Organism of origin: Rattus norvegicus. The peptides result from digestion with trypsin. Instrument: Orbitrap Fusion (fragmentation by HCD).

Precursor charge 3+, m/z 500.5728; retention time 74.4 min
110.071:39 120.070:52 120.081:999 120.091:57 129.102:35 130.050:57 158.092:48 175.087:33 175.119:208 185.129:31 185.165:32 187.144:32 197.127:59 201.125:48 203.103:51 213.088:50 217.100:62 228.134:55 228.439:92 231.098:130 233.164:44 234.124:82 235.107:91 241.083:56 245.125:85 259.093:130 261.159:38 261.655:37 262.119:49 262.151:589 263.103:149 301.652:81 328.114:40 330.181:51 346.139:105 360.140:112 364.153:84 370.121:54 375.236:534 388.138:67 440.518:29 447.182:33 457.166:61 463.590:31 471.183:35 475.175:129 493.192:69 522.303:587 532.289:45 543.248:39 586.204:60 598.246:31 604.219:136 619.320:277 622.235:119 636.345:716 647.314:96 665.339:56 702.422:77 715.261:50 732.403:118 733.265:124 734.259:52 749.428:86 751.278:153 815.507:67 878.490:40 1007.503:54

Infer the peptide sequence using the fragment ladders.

The precursor m/z of 500.5728 at charge 3+ translates to a neutral mass of 1498.697 Da.

The y ladder begins at 19.018 (water plus a proton) and is read from the C-terminus:
y1 175.119: +156.101 = R
y2 262.151: +87.032 = S
y3 375.236: +113.085 = L/I
y4 522.303: +147.067 = F
y5 636.345: +114.042 = N
y6 749.428: +113.083 = L/I
Last y ion to MH+: 750.28 = a stretch that the mass alone does not identify

b fragments, read from the N-terminus, starting with one proton (1.007):
b2 263.103: +262.096 = a gap that could be D + F, or M + M
b3 364.153: +101.050 = T
b4 493.192: +129.039 = E
b5 622.235: +129.043 = E
b6 751.278: +129.043 = E

Together the steps give <262.096>TEEELNFLSR, with each open stretch written as its mass. L stands for leucine or isoleucine, which have the same mass.

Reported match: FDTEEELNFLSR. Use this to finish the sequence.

FD weighs 262.095, for the gap of 262.096.
Total: 1498.694 Da calculated, 1498.697 Da from the precursor.

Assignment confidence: 99%
Interpreted peaks:
120.081,imm F
636.345,y5
262.151,y2
522.303,y4
375.236,y3
619.320,y5-17
175.119,y1
751.278,b6
263.103,b2
604.219,b5-18
259.093,int EE
231.098,int TE
733.265,b6-18
622.235,b5
732.403,y6-17
360.140,int TEE
346.139,b3-18
235.107,a2
749.428,y6
245.125,y2-17
364.153,b3
234.124,int NF-28
493.192,b4
388.138,int EEE
241.083,int EE-18
228.134,int LN
370.121,int EEE-18
203.103,int TE-28
213.088,int TE-18
262.119,int NF
201.125,int LS
158.092,y1-17
233.164,int FL-28
261.159,int FL
261.655,y4^2